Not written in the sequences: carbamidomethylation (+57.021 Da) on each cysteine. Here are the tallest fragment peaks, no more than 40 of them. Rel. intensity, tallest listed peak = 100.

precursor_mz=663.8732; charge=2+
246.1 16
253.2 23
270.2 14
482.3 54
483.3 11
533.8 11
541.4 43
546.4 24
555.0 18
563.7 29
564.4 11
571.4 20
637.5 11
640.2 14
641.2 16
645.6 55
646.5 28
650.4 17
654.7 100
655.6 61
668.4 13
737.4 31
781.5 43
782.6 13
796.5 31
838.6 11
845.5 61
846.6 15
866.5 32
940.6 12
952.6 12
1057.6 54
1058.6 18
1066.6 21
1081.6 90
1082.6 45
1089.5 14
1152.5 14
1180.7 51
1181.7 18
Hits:
#1 IRPDSVIGNEVK: 0.99
PTMs: none
Calculated monoisotopic mass: 1325.7303 Da
Precursor mass error: +1.2 ppm
Matched intensity: 63%
Backbone bonds with an ion: 8 of 11
From protein: Bifunctional protein GlmU (glmU, P14192)
Species: Bacillus subtilis
Precursor neutral mass: 1325.732 Da
Residues whose order the peaks leave open: I1-R2, P3-D4, S5-V6
Fragment ions:
246.1,y2+
253.2,b2-NH3+
270.2,b2+
482.3,b4+
483.3,b4+ isotope
541.4,a5+ or b10++
546.4,y5+
650.4,b6-H2O+
654.7,p-H2O++
668.4,b6+
781.5,b7+
782.6,b7+ isotope
838.6,b8+
845.5,y8+
846.6,y8+ isotope
952.6,b9+
1057.6,y10+
1058.6,y10+ isotope
1081.6,b10+
1082.6,b10+ isotope
1180.7,b11+
1181.7,b11+ isotope

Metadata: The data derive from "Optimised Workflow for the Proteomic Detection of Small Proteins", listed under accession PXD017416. Biological source: Bacillus subtilis subsp. subtilis str. 168. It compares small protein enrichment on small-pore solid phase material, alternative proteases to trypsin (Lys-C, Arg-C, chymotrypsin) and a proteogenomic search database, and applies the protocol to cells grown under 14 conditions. Conditions of this sample: strain: 168 trp+; material: cells; extract: trypsin digest; method: LTQ Orbitrap Elite, CID. Protease for the digest: trypsin. The technique used to fragment the peptides was CID. Fragment m/z values are accurate only to about 0.5.